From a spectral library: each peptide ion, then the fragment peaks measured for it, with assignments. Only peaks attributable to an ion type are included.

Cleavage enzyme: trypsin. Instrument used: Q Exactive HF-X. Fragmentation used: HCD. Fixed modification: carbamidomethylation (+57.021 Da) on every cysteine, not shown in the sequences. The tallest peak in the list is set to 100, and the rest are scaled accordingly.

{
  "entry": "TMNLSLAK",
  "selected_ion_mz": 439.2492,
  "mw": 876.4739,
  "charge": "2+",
  "ions": [[104.055, 19, "imm M"], [129.104, 25, "y1-H2O"], [130.088, 12, "y1-NH3"], [147.115, 21, "y1"], [200.142, 42, "y2-H2O"], [201.126, 8, "y2-NH3"], [205.103, 100, "a2"], [218.153, 21, "y2"], [233.099, 21, "b2"], [297.160, 17, "internal-NLS-H2O"], [315.170, 8, "internal-NLS"], [331.239, 13, "y3"], [347.143, 4, "b3"], [418.271, 28, "y4"], [428.257, 4, "internal-NLSL"], [531.358, 18, "y5"], [627.390, 2, "y6-H2O"], [628.376, 13, "y6-NH3"], [645.402, 90, "y6"], [776.444, 16, "y7"]]
}
Match probability: 99%

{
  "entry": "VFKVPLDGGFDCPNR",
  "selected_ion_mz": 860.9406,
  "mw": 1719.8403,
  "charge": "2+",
  "ions": [[120.083, 6, "imm F"], [175.122, 6, "y1"], [219.152, 8, "a2"], [247.146, 7, "b2"], [326.176, 2, "internal-PLD"], [375.245, 21, "b3"], [446.320, 5, "a4"], [456.304, 16, "b4-H2O"], [474.315, 61, "b4"], [546.252, 13, "y4"], [624.285, 10, "y11 2+"], [673.826, 2, "y12 2+"], [737.874, 4, "y13 2+"], [922.396, 14, "y8"], [1037.426, 5, "y9"], [1150.514, 2, "y10"], [1247.563, 100, "y11"], [1318.647, 3, "b12-NH3"], [1335.658, 3, "b12"], [1346.637, 11, "y12"]]
}
Match probability: 99%

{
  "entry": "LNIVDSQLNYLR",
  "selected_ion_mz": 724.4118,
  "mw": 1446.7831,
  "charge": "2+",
  "ions": [[136.077, 3, "imm Y"], [175.074, 2, "internal-DS-CO"], [175.121, 11, "y1"], [185.168, 7, "internal-IV-CO"], [187.110, 2, "internal-VD-CO"], [200.142, 13, "a2"], [203.069, 6, "internal-DS"], [211.111, 9, "b2-NH3"], [213.162, 3, "internal-IV"], [215.106, 2, "internal-VD"], [228.137, 100, "b2"], [284.128, 2, "internal-VDS-H2O"], [288.207, 5, "y2"], [302.139, 2, "internal-VDS"], [313.228, 3, "a3"], [324.196, 2, "b3-NH3"], [327.207, 3, "internal-NIV"], [328.193, 2, "internal-IVD"], [341.223, 27, "b3"], [440.292, 2, "b4"], [451.272, 4, "y3"], [548.292, 2, "y4-NH3"], [565.318, 7, "y4"], [678.403, 8, "y5"], [806.458, 5, "y6"], [893.496, 19, "y7"], [991.502, 3, "y8-NH3"], [1008.524, 44, "y8"], [1107.593, 36, "y9"], [1220.683, 10, "y10"], [1334.723, 2, "y11"]]
}
Match probability: 99%